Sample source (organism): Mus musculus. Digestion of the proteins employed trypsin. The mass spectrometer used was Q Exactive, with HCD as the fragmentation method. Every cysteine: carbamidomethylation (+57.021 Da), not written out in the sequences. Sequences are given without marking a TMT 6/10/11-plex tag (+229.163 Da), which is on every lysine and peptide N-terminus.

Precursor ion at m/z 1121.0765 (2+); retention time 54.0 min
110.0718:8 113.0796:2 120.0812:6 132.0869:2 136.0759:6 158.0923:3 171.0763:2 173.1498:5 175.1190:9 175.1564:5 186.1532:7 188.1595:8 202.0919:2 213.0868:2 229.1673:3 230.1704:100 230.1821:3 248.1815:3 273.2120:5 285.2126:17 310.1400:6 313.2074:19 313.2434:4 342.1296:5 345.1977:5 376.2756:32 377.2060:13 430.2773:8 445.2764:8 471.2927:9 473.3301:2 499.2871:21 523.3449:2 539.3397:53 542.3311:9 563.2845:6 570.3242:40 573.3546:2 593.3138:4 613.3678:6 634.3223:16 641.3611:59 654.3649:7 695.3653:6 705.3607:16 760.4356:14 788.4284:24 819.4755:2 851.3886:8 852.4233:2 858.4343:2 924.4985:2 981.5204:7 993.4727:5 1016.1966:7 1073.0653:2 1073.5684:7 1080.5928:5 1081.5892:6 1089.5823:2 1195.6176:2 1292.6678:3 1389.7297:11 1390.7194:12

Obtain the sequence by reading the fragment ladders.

Precursor m/z = 1121.0765, charge = 2+, neutral mass = 2240.138 Da.

y ladder, read from the C-terminal end, beginning with water plus a proton (19.018):
y1 376.2756: +357.2578 = K(+229.16)
y2 539.3397: +163.0641 = Y
y3 654.3649: +115.0252 = D
y 924.4985: +270.1336 = tentatively N + R, order unknown
y 981.5204: +57.0219 = G
y 1080.5928: +99.0724 = V
y 1195.6176: +115.0248 = D
y 1292.6678: +97.0502 = P
y 1389.7297: +97.0619 = P
Step from the final y ion to the whole peptide (MH+): 851.42 = a stretch that the mass alone does not identify

b ladder as read from the N-terminus, with a proton (1.007) as the base:
b1 377.2060: +376.1987 = M(+15.99) with the terminal +229.16
b2 563.2845: +186.0785 = W
b3 634.3223: +71.0378 = A
b4 705.3607: +71.0384 = A
b5 852.4233: +147.0626 = F

These steps get as far as M(+15.99)WAAFPPDVG<270.1336>DYK, leaving the gaps open.

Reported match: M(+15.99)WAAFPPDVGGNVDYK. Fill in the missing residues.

- GNV: calculated 270.133, observed 270.1336
The whole peptide comes to 2240.134 Da, against 2240.138 measured.

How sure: 99%
Peak assignments:
230.1704	intact tag
641.3611	b4-CH4SO
539.3397	y2
570.3242	b3-CH4SO
376.2756	y1
788.4284	b5-CH4SO
499.2871	b2-CH4SO
705.3607	b4
634.3223	b3
377.2060	b1
1389.7297	y11
654.3649	y3
981.5204	y7
563.2845	b2
695.3653	y11(2+)
136.0759	immonium Y
1081.5892	y8 iso1
310.1400	PPD internal
120.0812	immonium F
1080.5928	y8
1292.6678	y10
852.4233	b5
1195.6176	y9
924.4985	y6